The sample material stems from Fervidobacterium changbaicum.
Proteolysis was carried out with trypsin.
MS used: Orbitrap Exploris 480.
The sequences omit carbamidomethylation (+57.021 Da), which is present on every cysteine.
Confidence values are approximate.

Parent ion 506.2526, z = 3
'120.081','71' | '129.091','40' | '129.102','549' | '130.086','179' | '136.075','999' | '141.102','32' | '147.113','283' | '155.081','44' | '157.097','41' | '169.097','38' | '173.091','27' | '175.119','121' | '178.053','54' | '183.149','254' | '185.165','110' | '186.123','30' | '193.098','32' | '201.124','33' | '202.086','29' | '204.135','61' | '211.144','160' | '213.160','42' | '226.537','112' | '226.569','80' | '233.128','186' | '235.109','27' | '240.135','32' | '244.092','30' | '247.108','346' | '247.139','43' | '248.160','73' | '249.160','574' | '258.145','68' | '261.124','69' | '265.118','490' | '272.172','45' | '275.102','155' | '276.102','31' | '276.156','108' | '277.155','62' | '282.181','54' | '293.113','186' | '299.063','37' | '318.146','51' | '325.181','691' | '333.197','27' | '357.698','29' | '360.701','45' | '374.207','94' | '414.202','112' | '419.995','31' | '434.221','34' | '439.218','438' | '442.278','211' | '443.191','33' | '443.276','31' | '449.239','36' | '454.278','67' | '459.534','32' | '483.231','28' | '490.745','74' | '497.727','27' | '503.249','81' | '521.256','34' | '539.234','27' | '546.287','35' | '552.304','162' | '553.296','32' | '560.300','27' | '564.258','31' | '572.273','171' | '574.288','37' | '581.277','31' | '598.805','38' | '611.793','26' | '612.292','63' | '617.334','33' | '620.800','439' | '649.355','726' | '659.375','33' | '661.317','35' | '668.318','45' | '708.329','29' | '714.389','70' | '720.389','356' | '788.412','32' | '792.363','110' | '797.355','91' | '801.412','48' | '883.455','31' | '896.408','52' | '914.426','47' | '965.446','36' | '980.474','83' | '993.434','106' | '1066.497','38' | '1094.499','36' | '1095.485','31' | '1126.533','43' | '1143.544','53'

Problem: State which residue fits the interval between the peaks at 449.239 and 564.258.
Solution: A gap of 115.019 fits aspartate (D), residue mass 115.027.

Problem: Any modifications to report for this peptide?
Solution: Negative.

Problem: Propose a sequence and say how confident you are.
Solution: YIPYYRPDSNTK [0.99]

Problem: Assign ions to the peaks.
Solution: y1-H2O (129.102), y1-NH3 (130.086), imm Y (136.075), y1 (147.113), y3-NH3^2 (173.091), y2 (248.160), a2 (249.160), b2 (277.155), b3 (374.207), y10^3 (414.202), y4 (449.239), y8^2 (490.745), y5 (564.258), y9^2 (572.273), y10-H2O^2 (611.793), y10-NH3^2 (612.292), y10^2 (620.800), y6 (661.317), int. PYYRPD (792.363), y8 (980.474), y9 (1143.544)